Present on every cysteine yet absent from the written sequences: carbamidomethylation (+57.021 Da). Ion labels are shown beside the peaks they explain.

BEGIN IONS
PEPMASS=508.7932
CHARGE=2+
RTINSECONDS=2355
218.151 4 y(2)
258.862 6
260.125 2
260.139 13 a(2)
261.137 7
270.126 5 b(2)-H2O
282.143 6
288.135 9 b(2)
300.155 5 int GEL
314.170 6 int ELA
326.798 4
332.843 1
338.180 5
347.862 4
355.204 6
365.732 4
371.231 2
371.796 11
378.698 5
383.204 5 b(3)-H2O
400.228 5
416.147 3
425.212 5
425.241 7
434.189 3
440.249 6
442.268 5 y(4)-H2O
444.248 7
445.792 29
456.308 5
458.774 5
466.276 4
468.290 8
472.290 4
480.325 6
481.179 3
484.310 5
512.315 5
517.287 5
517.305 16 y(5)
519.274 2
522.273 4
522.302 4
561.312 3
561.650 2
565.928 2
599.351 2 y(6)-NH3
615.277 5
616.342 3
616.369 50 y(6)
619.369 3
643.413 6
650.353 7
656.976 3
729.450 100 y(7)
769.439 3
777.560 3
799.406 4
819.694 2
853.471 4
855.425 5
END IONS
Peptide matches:
  TWLVGELAK (0.99)
Chemical formula: C48H77N11O13
Calculated mass: 1015.5702 Da
Precursor error: +1.6 ppm
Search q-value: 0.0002
From protein: Aminotransferase, class I (BruAb1_1374, Q57CC9)

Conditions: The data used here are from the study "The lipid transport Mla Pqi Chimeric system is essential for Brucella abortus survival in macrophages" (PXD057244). Organism(s): Brucella abortus. Sample details: material: cell lysate; extract: Strep-tag affinity pull-down of MpcA (MagStrep XT beads). The digestion used trypsin. Instrument | timsTOF Pro.